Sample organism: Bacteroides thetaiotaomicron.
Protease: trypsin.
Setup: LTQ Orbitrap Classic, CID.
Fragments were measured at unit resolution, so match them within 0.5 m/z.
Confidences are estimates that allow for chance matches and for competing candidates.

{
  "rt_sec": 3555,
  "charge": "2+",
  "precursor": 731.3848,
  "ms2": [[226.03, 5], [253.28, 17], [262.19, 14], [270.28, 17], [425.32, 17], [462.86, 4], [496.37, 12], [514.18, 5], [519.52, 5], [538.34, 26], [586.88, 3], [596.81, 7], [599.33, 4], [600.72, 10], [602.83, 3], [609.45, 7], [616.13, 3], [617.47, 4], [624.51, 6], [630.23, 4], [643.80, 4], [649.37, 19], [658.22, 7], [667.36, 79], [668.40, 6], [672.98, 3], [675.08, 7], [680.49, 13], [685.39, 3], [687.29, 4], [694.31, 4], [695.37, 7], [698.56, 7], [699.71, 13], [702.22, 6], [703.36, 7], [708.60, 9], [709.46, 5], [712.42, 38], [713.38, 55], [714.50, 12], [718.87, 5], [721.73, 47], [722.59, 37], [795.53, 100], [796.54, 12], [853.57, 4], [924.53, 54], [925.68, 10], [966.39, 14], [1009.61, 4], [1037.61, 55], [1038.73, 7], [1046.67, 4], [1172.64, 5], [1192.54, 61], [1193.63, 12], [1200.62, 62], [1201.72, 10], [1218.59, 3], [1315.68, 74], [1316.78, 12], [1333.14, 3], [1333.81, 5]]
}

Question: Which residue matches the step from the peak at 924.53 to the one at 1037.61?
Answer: That is a gap of 113.08, so it matches leucine or isoleucine (L/I) (residue mass 113.08).

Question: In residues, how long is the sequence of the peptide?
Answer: The peptide is 12 residues long.

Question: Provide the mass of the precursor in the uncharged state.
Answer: 1460.755 Da, found by subtracting 1.00728 from the m/z and multiplying the difference by 2.

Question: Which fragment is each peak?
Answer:
- b2-NH3, 253.28
- y2, 262.19
- b2, 270.28
- y3, 425.32
- b4, 496.37
- y4, 538.34
- y10^2+, 596.81
- b5, 609.45
- y5-H2O, 649.37
- y5, 667.36
- y5 M+1, 668.40
- y11^2+, 675.08
- b6, 680.49
- b7, 795.53
- b7 M+1, 796.54
- y7, 853.57
- b8, 924.53
- b8 M+1, 925.68
- y8, 966.39
- a9, 1009.61
- b9, 1037.61
- b9 M+1, 1038.73
- a10, 1172.64
- y10, 1192.54
- y10 M+1, 1193.63
- b10, 1200.62
- b10 M+1, 1201.72
- b11, 1315.68
- b11 M+1, 1316.78

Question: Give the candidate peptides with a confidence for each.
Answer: {"IRPELADELYDK": "very high, 99%"}

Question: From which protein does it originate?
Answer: AraC family transcriptional regulator (BatF92_31980, A0A0P0F2J8), residues 34 to 45.